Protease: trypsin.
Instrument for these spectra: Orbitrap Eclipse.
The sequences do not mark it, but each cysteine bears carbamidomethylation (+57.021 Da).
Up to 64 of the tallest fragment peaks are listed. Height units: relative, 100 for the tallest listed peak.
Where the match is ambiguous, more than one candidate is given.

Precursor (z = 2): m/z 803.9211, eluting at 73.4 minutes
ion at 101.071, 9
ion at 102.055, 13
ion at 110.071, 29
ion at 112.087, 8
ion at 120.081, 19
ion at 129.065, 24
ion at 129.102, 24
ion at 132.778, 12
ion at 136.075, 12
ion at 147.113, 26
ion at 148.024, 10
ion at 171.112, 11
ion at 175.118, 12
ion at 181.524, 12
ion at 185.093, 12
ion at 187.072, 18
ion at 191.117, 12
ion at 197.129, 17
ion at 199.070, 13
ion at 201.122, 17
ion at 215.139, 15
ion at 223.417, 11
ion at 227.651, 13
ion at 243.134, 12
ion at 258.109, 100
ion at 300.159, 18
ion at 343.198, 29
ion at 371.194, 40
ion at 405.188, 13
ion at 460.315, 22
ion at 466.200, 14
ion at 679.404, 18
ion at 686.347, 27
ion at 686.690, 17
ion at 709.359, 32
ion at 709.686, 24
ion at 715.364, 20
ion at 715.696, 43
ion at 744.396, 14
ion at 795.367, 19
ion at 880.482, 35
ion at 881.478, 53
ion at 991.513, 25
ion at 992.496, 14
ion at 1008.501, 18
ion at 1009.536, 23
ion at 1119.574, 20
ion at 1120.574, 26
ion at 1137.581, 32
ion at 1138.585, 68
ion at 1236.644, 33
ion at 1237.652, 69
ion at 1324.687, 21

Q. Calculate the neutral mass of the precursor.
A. 1605.828 Da, which is the difference m/z − 1.00728 multiplied by 2.

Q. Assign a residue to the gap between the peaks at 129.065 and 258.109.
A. gap=129.044; residue=glutamate (E); residue mass=129.043

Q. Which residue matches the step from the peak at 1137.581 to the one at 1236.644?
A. The step is 99.063; valine (V) has residue mass 99.068 and matches it.

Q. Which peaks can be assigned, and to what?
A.
147.113  y1
460.315  y4
880.482  y8
1137.581  y10
1236.644  y11
129.065  b2
258.109  b3
371.194  b4
129.102  y1-18
991.513  y9-17
1119.574  y10-18
1120.574  y10-17
709.359  b7-18
101.071  a2
343.198  a4
102.055  imm E
120.081  imm F

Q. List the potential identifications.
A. AGEIVEQGSFETLVK 99%

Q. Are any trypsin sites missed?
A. None were missed.

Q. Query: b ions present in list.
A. b2, b3 and b4.